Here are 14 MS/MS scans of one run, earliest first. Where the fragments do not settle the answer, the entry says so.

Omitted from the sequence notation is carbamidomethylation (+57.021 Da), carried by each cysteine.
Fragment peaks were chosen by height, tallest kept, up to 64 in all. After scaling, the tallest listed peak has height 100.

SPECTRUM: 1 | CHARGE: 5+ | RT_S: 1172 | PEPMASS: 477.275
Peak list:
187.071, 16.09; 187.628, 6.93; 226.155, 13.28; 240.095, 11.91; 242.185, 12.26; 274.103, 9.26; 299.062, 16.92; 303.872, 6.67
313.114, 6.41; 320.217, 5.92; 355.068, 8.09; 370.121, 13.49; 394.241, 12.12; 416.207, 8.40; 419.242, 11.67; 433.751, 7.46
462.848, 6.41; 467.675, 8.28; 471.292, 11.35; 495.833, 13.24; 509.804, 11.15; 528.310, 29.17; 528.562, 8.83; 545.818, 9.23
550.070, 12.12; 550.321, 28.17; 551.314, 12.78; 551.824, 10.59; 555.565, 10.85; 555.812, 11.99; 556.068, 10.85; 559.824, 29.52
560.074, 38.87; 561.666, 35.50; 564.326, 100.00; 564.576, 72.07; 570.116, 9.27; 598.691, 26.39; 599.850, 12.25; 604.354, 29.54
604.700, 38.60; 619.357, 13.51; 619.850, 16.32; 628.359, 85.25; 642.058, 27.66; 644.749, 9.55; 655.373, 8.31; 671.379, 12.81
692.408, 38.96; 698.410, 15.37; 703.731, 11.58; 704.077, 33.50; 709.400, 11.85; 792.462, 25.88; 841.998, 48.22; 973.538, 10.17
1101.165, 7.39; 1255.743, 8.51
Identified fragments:
394.241 y6^2
973.538 y8
551.314 y9^2
599.850 y10^2
628.359 y11^2
419.242 y11^3
692.408 y12^2
792.462 y14^2
841.998 y15^2
561.666 y15^3
642.058 y17^3
704.077 y19^3
564.326 b12^2
619.357 y11-H2O^2
619.850 y11-NH3^2
555.812 b12-NH3^2
187.071 GE internal
226.155 PK internal
242.185 LK internal
274.103 SGE internal
Candidates, best first: {"GAGSGELKVTVKGPKGEERVKQK": 0.90}
Mods: none

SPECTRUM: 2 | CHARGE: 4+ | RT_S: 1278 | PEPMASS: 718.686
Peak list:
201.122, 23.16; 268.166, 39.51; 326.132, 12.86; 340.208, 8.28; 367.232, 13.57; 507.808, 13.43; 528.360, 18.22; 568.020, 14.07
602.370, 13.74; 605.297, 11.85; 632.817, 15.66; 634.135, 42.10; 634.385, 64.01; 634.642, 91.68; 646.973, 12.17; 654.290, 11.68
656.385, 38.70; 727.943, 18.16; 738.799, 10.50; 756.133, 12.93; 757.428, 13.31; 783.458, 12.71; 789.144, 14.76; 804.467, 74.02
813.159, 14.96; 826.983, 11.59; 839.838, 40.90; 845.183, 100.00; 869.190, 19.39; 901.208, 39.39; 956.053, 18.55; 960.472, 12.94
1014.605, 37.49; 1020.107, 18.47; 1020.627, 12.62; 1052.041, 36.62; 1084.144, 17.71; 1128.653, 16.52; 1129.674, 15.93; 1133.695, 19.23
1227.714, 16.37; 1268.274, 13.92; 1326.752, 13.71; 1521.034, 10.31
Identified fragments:
528.360 y4
804.467 y6
1014.605 y8
507.808 y8^2
1128.653 y9
1227.714 y10
727.943 y12^2
956.053 y16^2
1020.107 y17^2
1084.144 y18^2
1133.695 y19^2
756.133 y19^3
789.144 y20^3
845.183 y22^3
901.208 y24^3
268.166 b3
367.232 PAVV internal
Candidates, best first: {"VAPAPAVVKKQEAKKVVNPLFEKRPK": 0.99}
Mods: none

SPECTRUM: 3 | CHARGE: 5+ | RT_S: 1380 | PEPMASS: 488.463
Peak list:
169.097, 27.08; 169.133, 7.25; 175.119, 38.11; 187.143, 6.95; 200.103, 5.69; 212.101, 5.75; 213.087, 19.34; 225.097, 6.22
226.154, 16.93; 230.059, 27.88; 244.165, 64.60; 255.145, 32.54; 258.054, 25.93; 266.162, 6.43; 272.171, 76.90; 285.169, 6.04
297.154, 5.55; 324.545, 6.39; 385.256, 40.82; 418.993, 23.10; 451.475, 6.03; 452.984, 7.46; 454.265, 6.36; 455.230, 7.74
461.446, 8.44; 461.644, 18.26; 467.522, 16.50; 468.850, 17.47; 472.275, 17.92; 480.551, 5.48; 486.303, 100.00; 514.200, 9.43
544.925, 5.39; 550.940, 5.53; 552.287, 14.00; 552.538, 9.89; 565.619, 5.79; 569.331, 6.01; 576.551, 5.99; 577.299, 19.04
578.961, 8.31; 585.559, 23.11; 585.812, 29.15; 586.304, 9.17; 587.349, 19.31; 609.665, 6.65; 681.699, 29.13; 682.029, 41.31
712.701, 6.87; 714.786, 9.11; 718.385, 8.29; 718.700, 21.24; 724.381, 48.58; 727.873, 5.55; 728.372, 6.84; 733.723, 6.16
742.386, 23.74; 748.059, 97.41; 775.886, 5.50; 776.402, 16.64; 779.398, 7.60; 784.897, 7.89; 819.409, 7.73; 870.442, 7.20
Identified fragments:
175.119 y1
272.171 y2
385.256 y3
486.303 y4
587.349 y5
609.665 y15^3
681.699 y17^3
724.381 y18^3
748.059 y19^3
255.145 y2-NH3
169.133 a2
169.097 PA internal
200.103 AQ internal
297.154 PAQ internal
682.029 y17^3 isotope
Candidates, best first: {"VPAQSESVRRPWEKNSTTLPR": 0.90}
Mods: none

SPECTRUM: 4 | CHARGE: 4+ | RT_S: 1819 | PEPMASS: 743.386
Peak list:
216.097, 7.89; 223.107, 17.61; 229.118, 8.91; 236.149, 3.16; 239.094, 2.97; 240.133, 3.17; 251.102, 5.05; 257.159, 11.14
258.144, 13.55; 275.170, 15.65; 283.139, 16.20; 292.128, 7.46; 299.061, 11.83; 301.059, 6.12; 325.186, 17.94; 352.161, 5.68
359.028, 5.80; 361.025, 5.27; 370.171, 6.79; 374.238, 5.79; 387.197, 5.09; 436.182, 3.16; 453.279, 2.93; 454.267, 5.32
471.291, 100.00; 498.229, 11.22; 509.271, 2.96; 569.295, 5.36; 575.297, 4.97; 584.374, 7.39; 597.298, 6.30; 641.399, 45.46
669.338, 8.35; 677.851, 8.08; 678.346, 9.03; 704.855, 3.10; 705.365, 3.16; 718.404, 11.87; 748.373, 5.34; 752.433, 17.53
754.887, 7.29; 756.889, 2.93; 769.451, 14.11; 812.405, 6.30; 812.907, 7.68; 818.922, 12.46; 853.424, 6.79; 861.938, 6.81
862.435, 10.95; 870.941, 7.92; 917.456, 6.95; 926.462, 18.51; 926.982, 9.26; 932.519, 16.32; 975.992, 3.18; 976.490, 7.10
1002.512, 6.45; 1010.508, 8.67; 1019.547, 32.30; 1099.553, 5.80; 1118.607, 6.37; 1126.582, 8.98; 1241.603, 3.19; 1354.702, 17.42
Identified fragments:
275.170 y2
374.238 y3
471.291 y4
236.149 y4^2
584.374 y5
641.399 y6
769.451 y7
932.519 y8
1019.547 y9
1118.607 y10
229.118 b2
1354.702 b13
677.851 b13^2
754.887 b15^2
818.922 b16^2
862.435 b17^2
575.297 b17^3
926.462 b18^2
975.992 b19^2
257.159 y2-H2O
453.279 y4-H2O
454.267 y4-NH3
752.433 y7-NH3
1002.512 y9-NH3
569.295 b11-H2O^2
669.338 b13-NH3^2
853.424 b17-H2O^2
917.456 b18-H2O^2
1010.508 b20-H2O^2
1241.603 b24-NH3^2
258.144 a3
216.097 QS internal
223.107 SY-CO internal
251.102 SY internal
283.139 QPG internal
292.128 YQ internal
325.186 PVQ internal
370.171 PGQS internal
436.182 SYQG internal
498.229 PGQSQ internal
597.298 PGQSQV internal
678.346 b13^2 isotope
976.490 b19^2 isotope
Candidates, best first: {"IDGPTGQKTKEAQPGQSQVSYQGLPVQK as its M+1 isotope": 0.90}
Mods: none

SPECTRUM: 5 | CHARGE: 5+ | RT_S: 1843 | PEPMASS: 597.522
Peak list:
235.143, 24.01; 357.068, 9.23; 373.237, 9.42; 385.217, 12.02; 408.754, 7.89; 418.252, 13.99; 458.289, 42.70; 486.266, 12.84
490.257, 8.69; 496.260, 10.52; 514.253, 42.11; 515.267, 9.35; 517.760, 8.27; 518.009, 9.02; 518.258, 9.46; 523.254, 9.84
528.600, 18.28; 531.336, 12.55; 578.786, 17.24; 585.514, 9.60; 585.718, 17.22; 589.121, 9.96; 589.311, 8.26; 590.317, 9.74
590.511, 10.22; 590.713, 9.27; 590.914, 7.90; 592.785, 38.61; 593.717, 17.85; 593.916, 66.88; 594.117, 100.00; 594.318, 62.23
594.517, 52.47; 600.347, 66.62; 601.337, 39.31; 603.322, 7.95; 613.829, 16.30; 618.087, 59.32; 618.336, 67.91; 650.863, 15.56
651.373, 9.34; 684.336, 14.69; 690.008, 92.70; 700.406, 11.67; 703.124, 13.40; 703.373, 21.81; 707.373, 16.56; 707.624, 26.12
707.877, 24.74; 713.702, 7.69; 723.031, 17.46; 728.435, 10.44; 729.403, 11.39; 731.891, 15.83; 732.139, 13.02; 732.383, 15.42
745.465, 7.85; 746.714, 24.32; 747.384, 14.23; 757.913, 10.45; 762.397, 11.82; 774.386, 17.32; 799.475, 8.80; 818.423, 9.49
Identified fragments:
418.252 y3
531.336 y4
745.465 y6
373.237 y6^2
408.754 y7^2
458.289 y8^2
601.337 y11^2
650.863 y12^2
700.406 y13^2
757.913 y14^2
600.347 y16^3
385.217 b3
514.253 b4
592.785 b9^2
490.257 b11^3
528.600 b12^3
690.008 b17^3
723.031 b18^3
746.714 b19^3
728.435 y6-NH3
799.475 y7-NH3
486.266 a4
593.717 p-H2O^5
593.916 p-NH3^5
594.117 p-NH3^5 isotope
594.318 p-NH3^5 2nd isotope
594.517 p-NH3^5 3rd isotope
Candidates, best first: {"RVEEQREQEKRDVVGNDVATILSRR as its M+1 isotope": 0.90}
Mods: none

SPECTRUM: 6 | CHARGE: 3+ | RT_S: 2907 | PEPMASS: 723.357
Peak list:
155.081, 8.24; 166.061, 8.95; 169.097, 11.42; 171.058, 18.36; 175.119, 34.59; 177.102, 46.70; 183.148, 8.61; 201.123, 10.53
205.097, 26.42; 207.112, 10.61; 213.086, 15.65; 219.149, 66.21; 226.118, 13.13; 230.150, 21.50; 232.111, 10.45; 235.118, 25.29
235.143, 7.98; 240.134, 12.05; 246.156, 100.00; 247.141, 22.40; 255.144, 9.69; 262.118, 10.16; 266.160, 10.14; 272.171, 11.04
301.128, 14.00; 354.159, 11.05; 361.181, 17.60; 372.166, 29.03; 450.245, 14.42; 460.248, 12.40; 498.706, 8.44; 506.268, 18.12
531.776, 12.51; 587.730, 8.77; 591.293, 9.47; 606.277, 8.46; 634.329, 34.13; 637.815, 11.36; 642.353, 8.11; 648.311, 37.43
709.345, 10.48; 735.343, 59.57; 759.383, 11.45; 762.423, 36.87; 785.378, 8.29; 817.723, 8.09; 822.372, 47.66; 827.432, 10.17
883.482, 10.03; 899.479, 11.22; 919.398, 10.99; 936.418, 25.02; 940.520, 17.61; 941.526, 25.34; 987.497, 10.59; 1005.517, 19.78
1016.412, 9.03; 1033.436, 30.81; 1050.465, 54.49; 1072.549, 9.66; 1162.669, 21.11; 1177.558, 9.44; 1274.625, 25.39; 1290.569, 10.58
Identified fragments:
175.119 y1
246.156 y2
361.181 y3
460.248 y4
591.293 y5
648.311 y6
735.343 y7
822.372 y8
936.418 y9
1050.465 y10
247.141 b2
1005.517 b9
919.398 y9-NH3
1033.436 y10-NH3
987.497 b9-H2O
219.149 a2
201.123 VT internal
230.150 TK internal
Candidates, best first: {"FVTKINMNGINNSSGMVDAR": 0.99}
Mods: none

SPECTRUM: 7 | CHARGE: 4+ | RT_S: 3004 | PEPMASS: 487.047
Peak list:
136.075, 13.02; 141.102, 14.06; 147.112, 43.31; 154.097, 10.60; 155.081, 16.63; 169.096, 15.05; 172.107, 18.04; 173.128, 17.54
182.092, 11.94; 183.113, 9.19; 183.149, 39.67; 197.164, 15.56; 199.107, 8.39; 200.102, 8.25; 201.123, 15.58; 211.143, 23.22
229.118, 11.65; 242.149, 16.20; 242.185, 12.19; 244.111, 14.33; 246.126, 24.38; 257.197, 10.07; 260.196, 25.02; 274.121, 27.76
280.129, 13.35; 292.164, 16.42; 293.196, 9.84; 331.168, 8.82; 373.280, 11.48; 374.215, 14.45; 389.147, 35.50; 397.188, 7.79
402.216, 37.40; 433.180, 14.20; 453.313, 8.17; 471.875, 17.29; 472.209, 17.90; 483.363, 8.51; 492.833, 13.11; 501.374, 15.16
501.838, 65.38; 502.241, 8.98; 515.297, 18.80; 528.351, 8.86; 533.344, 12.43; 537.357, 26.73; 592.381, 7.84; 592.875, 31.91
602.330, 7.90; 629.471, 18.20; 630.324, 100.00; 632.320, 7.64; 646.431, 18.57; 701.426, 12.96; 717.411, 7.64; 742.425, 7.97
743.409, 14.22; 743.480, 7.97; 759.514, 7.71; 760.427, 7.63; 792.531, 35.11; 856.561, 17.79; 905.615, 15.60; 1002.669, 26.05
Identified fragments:
147.112 y1
260.196 y2
373.280 y3
501.374 y4
629.471 y5
792.531 y6
905.615 y7
453.313 y7^2
1002.669 y8
501.838 y8^2
537.357 y9^2
242.185 b2
402.216 b3
515.297 b4
630.324 b5
743.409 b6
483.363 y4-H2O
592.875 y10-NH3^2
602.330 a5
141.102 AP-CO internal
169.096 AP internal
172.107 QA-CO internal
183.149 PL-CO internal
200.102 QA internal
201.123 LD-CO internal
211.143 PL internal
229.118 LD internal
242.149 LQ internal
246.126 IC-CO internal
257.197 KK internal
274.121 IC internal
292.164 YK internal
389.147 CLD internal
533.344 LYKK internal
743.480 PLYKKI internal
136.075 Y immonium
Candidates, best first: {"KICLDLQAPLYKKIIK as its M+1 isotope": 0.90}
Mods: only the fixed ones

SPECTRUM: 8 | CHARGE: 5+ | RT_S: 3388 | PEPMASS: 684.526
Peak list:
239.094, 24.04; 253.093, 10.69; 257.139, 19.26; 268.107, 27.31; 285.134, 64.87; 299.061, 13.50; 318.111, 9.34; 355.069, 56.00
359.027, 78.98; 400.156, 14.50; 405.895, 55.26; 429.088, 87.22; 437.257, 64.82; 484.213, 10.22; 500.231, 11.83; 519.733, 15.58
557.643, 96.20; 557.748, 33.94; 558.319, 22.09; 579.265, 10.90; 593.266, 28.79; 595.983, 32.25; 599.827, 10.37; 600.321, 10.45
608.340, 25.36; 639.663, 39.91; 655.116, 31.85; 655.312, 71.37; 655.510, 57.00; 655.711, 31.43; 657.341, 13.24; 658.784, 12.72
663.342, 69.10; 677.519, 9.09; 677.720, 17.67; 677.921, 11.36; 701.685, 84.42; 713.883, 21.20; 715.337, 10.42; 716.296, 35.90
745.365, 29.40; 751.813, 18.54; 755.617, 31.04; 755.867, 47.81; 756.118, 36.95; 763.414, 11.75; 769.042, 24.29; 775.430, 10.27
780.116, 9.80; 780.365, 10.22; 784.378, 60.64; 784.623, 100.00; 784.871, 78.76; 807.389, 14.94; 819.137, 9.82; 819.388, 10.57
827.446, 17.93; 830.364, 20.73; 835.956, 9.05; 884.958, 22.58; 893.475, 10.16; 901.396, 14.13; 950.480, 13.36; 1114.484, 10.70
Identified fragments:
437.257 y7^2
608.340 y10^2
405.895 y10^3
835.956 y15^2
557.643 y15^3
893.475 y16^2
595.983 y16^3
639.663 y17^3
663.342 y18^3
701.685 y19^3
745.365 y20^3
769.042 y21^3
807.389 y22^3
655.116 y29^5
285.134 b2
400.156 b3
500.231 b8^2
1114.484 b9
557.748 b9^2
593.266 b10^2
658.784 b11^2
716.296 b12^2
751.813 b13^2
599.827 y10-NH3^2
657.341 y11-NH3^2
713.883 y12-NH3^2
763.414 y13-NH3^2
827.446 y15-NH3^2
884.958 y16-NH3^2
950.480 y17-NH3^2
257.139 a2
253.093 HD internal
318.111 DAM internal
655.312 y29^5 isotope
655.510 y29^5 2nd isotope
655.711 y29^5 3rd isotope
Candidates, best first: {"FHDKRDAEDAMDAMDGAVLDGRELRVQMAR": 0.90}
Mods: none

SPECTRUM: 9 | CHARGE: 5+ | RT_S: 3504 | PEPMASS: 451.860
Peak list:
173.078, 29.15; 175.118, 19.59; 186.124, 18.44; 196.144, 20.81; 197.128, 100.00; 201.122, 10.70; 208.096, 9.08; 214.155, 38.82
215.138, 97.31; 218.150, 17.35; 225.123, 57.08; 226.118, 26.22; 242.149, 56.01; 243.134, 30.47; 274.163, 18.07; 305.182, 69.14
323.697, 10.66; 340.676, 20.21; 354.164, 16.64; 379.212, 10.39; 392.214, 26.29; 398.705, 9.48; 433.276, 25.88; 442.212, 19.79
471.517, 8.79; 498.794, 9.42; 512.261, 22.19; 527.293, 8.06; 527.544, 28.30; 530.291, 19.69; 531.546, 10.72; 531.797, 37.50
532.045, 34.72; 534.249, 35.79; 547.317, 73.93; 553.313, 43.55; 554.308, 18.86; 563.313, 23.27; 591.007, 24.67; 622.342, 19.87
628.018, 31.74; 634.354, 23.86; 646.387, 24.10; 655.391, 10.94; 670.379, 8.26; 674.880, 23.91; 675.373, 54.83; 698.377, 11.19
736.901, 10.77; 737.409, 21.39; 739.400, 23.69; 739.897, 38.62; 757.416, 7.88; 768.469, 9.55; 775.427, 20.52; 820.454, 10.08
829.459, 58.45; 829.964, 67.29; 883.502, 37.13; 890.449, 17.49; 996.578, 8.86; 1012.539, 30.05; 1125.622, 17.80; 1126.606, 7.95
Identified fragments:
218.150 y2
305.182 y3
433.276 y4
547.317 y5
274.163 y5^2
646.387 y6
323.697 y6^2
775.427 y7
890.449 y8
736.901 y13^2
829.459 y15^2
553.313 y15^3
591.007 y16^3
242.149 b2
201.122 y2-NH3
530.291 y5-NH3
757.416 y7-H2O
379.212 y7-H2O^2
820.454 y15-H2O^2
225.123 b2-NH3
214.155 a2
737.409 y13^2 isotope
829.964 y15^2 isotope
Candidates, best first: {"LQIEIGKLRAELDEVNKSAK as its M+1 isotope": 0.90}
Mods: none

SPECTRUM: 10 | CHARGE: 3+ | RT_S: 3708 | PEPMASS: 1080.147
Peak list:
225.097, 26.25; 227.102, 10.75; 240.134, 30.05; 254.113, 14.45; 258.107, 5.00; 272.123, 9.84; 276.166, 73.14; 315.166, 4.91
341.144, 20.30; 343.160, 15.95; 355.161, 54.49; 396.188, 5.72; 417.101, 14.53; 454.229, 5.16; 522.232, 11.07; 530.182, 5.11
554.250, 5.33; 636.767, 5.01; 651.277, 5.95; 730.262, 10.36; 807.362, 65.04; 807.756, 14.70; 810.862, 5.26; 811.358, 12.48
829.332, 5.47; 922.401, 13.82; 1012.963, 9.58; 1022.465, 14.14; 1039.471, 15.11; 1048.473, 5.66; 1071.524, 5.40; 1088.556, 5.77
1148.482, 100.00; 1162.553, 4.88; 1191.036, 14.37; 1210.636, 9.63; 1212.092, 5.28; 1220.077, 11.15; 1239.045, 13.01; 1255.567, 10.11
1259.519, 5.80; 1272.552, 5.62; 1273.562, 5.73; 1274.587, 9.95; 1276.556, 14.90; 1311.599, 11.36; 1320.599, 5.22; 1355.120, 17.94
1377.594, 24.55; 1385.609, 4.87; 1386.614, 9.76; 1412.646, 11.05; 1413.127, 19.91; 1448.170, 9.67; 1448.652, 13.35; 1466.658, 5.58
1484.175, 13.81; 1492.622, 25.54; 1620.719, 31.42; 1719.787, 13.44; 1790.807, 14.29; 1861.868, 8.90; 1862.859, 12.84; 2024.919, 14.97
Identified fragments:
276.166 y2
522.232 y4
651.277 y5
807.362 y7
922.401 y8
1148.482 y10
1276.556 y11
1492.622 y13
1620.719 y14
810.862 y14^2
1719.787 y15
1790.807 y16
2024.919 y18
1012.963 y18^2
1191.036 y21^2
1255.567 y22^2
1413.127 y25^2
1448.652 y26^2
1484.175 y27^2
272.123 b3
343.160 b4
1377.594 b13
1861.868 b18
1259.519 y11-NH3
1311.599 y23-NH3^2
254.113 b3-H2O
396.188 b5-H2O
315.166 a4
227.102 PE internal
240.134 PAA internal
258.107 AAD internal
355.161 QPE internal
1862.859 b18 isotope
Candidates, best first: {"SSPAADAQ(+0.98)EENLYAAVKDTQPEDGVEMDTR": 0.70, "SSPAADAQEENLYAAVKDTQPEDGVEMDTR as its M+1 isotope": 0.25}
The 1 Da shift has two readings: isotope or deamidation.

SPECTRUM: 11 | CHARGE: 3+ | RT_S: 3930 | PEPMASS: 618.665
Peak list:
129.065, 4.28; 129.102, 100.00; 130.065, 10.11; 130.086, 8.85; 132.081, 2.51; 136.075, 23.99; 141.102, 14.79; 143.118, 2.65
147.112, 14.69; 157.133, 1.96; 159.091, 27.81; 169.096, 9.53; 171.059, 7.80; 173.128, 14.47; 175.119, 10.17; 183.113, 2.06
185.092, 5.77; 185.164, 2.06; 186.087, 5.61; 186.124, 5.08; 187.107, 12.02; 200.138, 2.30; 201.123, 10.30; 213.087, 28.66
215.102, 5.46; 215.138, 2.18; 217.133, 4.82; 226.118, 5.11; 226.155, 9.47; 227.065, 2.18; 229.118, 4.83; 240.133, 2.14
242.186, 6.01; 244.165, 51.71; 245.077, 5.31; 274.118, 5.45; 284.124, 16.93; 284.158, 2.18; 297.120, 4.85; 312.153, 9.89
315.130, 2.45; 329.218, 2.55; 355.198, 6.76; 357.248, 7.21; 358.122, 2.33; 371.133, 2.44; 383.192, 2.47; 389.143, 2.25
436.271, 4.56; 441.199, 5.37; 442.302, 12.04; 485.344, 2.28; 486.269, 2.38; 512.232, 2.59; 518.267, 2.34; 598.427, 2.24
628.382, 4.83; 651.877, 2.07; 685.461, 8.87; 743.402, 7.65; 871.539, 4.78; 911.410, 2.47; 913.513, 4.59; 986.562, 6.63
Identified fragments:
147.112 y1
244.165 y2
357.248 y3
485.344 y4
598.427 y5
685.461 y6
871.539 y7
436.271 y7^2
986.562 y8
169.096 b2
284.124 b3
383.192 b4
512.232 b5
129.102 y1-H2O
130.086 y1-NH3
226.155 y2-H2O
141.102 a2
355.198 a4
297.120 EGQ-H2O internal
312.153 PDV internal
315.130 EGQ internal
329.218 SLK internal
371.133 DWS-H2O internal
389.143 DWS internal
441.199 PDVE internal
442.302 SLKI internal
159.091 W immonium
Candidates, best first: {"APDVEGQGLDWSLKIPK as its M+1 isotope": 0.90}
Mods: none

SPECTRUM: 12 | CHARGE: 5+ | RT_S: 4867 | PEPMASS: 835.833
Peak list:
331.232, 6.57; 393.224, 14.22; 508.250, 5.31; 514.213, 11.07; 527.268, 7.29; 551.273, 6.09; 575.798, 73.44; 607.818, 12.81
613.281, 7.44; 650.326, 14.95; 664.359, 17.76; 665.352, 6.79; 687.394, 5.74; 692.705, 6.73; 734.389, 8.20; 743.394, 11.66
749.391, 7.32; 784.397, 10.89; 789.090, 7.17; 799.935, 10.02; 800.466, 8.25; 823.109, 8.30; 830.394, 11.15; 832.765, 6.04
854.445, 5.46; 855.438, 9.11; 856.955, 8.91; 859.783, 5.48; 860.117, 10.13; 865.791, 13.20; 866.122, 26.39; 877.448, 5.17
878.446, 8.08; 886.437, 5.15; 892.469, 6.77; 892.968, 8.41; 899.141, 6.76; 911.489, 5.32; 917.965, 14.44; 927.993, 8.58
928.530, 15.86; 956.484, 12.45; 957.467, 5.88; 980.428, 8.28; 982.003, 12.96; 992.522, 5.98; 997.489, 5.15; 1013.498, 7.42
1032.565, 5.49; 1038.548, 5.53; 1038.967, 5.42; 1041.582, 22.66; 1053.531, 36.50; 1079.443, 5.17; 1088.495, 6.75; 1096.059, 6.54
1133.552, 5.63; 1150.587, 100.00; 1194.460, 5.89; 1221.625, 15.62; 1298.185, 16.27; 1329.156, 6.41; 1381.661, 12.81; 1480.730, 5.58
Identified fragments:
393.224 y3
508.250 y4
784.397 y6
855.438 y7
956.484 y8
1053.531 y9
527.268 y9^2
1150.587 y10
575.798 y10^2
1221.625 y11
1381.661 y12
1480.730 y13
551.273 b10^2
607.818 b11^2
664.359 b12^2
743.394 b14^2
799.935 b15^2
856.955 b16^2
892.469 b17^2
927.993 b18^2
1041.582 b20^2
789.090 b23^3
1298.185 b25^2
865.791 b25^3
1133.552 y10-NH3
734.389 b14-H2O^2
1032.565 b20-H2O^2
514.213 PADTE internal
613.281 PADTEV internal
866.122 b25^3 isotope
892.968 b17^2 isotope
Candidates, best first: {"MNGRKQSLGELIGTLNAAKVPADTEVVCAPPTAYIDFAR as its M+1 isotope": 0.90}
Mods: only the fixed ones

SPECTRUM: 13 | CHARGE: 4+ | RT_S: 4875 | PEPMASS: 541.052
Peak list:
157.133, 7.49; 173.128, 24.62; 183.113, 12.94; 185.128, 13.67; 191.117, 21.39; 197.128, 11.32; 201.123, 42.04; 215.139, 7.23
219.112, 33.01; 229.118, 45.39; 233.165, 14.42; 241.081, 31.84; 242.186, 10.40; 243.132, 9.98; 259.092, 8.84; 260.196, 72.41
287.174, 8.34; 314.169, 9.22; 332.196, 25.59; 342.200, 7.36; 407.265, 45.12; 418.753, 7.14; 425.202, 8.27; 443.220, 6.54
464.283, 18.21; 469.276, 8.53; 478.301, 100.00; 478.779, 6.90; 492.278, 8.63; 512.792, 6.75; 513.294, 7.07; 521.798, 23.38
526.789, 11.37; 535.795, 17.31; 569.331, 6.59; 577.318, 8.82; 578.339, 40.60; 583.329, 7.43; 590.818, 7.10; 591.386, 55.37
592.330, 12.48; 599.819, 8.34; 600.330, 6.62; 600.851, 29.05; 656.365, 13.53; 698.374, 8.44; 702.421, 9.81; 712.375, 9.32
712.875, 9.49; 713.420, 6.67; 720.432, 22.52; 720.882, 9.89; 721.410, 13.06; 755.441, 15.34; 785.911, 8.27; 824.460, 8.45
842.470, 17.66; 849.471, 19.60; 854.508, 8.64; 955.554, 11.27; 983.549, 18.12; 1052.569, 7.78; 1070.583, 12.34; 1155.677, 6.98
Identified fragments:
260.196 y2
407.265 y3
478.301 y4
591.386 y5
720.432 y6
849.471 y7
229.118 b2
342.200 b3
755.441 b6
854.508 b7
983.549 b8
492.278 b8^2
1070.583 b9
535.795 b9^2
656.365 b11^2
720.882 b12^2
242.186 y2-H2O
702.421 y6-H2O
418.753 b7-H2O^2
1052.569 b9-H2O
526.789 b9-H2O^2
583.329 b10-H2O^2
712.375 b12-NH3^2
201.123 a2
955.554 a8
157.133 IA-CO internal
185.128 IA internal
191.117 AF-CO internal
215.139 LE-CO internal
219.112 AF internal
241.081 EE-H2O internal
243.132 LE internal
259.092 EE internal
314.169 EIA internal
332.196 IAF internal
712.875 b12-NH3^2 isotope
Candidates, best first: {"LDLERKVESLQEEIAFLK as its M+1 isotope": 0.90}
Mods: none

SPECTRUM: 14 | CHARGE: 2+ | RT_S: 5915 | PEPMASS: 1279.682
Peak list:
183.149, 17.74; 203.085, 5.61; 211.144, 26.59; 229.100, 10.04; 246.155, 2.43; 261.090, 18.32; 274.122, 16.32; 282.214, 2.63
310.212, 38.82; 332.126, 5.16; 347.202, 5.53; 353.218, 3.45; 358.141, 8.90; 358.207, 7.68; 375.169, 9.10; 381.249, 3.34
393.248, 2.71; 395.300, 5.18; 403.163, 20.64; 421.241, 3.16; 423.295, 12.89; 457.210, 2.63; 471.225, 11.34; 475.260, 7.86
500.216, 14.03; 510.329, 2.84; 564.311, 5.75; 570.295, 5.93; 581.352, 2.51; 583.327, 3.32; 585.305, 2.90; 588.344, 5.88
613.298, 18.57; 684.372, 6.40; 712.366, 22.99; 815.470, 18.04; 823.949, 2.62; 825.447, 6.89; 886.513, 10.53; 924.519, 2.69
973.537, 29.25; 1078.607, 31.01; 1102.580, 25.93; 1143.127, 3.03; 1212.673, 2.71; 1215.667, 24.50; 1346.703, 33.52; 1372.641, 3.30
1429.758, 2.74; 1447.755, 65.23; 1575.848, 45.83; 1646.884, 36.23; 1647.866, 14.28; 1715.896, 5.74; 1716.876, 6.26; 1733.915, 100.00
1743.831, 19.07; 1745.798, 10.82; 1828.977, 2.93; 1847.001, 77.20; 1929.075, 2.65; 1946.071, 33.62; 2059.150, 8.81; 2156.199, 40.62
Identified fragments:
246.155 y2
347.202 y3
475.260 y4
588.344 y5
815.470 y8
886.513 y9
973.537 y10
1102.580 y11
1215.667 y12
1346.703 y13
1447.755 y14
1575.848 y15
1646.884 y16
823.949 y16^2
1733.915 y17
1847.001 y18
1946.071 y19
2059.150 y20
2156.199 y21
1078.607 y21^2
1143.127 y22^2
274.122 b3
403.163 b4
500.216 b5
613.298 b6
712.366 b7
825.447 b8
1715.896 y17-H2O
1716.876 y17-NH3
1828.977 y18-H2O
375.169 a4
585.305 a6
684.372 a7
183.149 PI-CO internal
203.085 AM internal
211.144 PI internal
261.090 ME internal
310.212 PIV internal
332.126 AME internal
358.141 MEP internal
423.295 PIVI internal
471.225 MEPI internal
510.329 PIVIS internal
Candidates, best first: {"AAMEPIVISAKTMLESAGGLIQTAR": 0.99}
Mods: none

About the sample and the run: This sample is of Homo sapiens origin. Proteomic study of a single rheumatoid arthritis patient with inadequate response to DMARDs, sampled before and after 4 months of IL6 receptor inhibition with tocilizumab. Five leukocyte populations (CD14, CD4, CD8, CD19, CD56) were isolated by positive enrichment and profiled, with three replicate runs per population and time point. Cleavage enzyme: trypsin. Which fragmentation method? HCD.